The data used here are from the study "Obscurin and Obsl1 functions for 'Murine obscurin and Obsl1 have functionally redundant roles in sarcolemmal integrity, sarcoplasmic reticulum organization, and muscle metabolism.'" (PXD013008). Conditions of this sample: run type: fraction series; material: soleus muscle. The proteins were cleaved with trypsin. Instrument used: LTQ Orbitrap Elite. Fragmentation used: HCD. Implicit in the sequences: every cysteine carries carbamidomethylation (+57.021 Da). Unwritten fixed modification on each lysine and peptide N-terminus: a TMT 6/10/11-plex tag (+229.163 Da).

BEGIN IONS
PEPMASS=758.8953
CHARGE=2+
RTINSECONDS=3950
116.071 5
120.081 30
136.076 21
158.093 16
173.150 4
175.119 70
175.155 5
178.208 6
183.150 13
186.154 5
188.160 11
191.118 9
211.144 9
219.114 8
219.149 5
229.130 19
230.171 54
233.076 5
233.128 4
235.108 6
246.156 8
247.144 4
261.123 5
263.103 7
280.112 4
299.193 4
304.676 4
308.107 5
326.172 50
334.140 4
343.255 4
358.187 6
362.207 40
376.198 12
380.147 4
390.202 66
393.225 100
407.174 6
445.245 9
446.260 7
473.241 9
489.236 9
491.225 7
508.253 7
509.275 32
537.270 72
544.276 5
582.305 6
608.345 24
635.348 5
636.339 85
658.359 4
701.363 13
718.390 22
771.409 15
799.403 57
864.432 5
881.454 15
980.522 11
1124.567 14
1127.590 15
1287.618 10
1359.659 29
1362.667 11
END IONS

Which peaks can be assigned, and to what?
175.119 → y1 +R
246.156 → y2 +A
393.225 → y3 +F
508.253 → y4 +D
718.390 → y6 +PL
881.454 → y7 +Y
980.522 → y8 +V
1127.590 → y9 +F
390.202 → b1 +C
537.270 → b2 +F
636.339 → b3 +V
799.403 → b4 +Y
1124.567 → b7 +PLD
158.093 → y1-NH3
229.130 → y2-NH3
376.198 → y3-NH3
491.225 → y4-NH3
701.363 → y6-NH3
864.432 → y7-NH3
362.207 → a1
509.275 → a2
608.345 → a3
771.409 → a4
183.150 → internal PL-CO
191.118 → internal FA-CO
211.144 → internal PL
219.114 → internal FA
219.149 → internal FV-CO
233.128 → internal YP-CO
235.108 → internal DF-CO
247.144 → internal FV
261.123 → internal YP
263.103 → internal DF
326.172 → internal PLD
334.140 → internal DFA
473.241 → internal PLDF
489.236 → internal YPLD
544.276 → internal PLDFA
120.081 → immonium F
136.076 → immonium Y
230.171 → cleaved tag

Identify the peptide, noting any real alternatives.
CFVYPLDFAR, 0.99

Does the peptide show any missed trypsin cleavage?
Missed sites: 0.

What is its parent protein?
ADP/ATP translocase 1 (Slc25a4, P48962), residues 129 to 138 (shared; other genes: 1).

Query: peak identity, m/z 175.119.
The ion at m/z 175.119 is y1, corresponding to the last residue (R), charge 1+.

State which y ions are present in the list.
y1, y2, y3, y4, y6, y7, y8 and y9.